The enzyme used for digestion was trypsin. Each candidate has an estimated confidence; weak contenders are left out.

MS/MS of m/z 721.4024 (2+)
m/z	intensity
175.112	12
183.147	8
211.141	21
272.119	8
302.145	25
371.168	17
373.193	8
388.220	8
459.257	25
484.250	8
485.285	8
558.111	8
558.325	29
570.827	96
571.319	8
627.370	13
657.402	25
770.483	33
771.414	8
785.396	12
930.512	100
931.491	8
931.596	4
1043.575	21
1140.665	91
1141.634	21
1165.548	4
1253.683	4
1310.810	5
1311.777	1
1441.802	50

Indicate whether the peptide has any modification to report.
Yes, this peptide has carbamidomethylation on C6.

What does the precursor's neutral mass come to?
Multiplying (m/z − 1.00728) by 2 gives a neutral mass of 1440.790 Da.

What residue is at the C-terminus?
Arginine, written R.

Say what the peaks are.
y8	930.51
y10^2	570.83
y7	770.48
y5	558.33
y4	459.26
y6	657.40
internal-LP	211.14
y11^2	627.37
b7	785.40
internal-LP-28	183.15

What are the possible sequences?
MGLPIC[+57.0215]LVVAVNR
Chance of being right: 0.99
Competing matches: n/a